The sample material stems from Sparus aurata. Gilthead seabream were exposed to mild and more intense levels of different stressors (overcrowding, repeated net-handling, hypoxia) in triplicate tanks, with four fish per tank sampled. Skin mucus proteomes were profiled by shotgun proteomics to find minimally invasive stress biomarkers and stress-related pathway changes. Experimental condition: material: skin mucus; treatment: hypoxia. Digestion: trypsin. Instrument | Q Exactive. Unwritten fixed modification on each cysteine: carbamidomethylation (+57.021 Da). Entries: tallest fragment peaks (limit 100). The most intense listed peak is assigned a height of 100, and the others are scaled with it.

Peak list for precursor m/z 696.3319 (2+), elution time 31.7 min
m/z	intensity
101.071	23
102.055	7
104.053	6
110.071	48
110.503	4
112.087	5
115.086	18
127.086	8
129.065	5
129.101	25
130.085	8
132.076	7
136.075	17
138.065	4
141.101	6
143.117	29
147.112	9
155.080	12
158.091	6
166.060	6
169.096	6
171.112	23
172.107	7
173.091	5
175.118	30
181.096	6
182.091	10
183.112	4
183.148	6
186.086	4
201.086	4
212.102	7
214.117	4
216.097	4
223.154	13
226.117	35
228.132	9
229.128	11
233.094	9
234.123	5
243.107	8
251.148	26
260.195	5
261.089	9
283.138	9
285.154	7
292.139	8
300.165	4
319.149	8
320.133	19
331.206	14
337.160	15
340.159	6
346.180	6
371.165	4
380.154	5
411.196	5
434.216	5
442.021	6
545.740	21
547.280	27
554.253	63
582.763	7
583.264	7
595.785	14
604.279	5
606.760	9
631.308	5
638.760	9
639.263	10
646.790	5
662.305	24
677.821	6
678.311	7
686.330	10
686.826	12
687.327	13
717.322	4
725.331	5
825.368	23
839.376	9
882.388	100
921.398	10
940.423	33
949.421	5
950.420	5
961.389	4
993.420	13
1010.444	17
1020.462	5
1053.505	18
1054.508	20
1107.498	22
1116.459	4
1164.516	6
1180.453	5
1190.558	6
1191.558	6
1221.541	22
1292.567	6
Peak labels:
* 101.071 = imm. Q
* 102.055 = imm. E
* 112.087 = imm. R-NH3
* 127.086 = int. GP-CO
* 129.065 = int. AG
* 136.075 = imm. Y
* 143.117 = a2
* 155.080 = int. GP
* 158.091 = y1-NH3
* 171.112 = b2
* 175.118 = y1
* 186.086 = int. QG
* 212.102 = int. GGP
* 226.117 = int. PQ
* 228.132 = b3
* 283.138 = int. GPQ
* 285.154 = b4
* 331.206 = y3
* 340.159 = int. GGPQ
* 545.740 = y10-NH3^2
* 547.280 = y5
* 554.253 = y10^2
* 582.763 = y11^2
* 583.264 = y11^2 M+1
* 646.790 = y13^2
* 662.305 = y6
* 687.327 = p-H2O^2
* 825.368 = y7
* 882.388 = y8
* 993.420 = y9-NH3
* 1010.444 = y9
* 1107.498 = y10
* 1164.516 = y11
* 1221.541 = y12
* 1292.567 = y13
Suggested sequence: VAGGPQGYDSEGVR (0.99)
Theoretical neutral mass: 1390.6477 Da
Precursor error: +1.1 ppm
Explained intensity: 51%
Order not fixed by the main ion series: S10-E11, G12-V13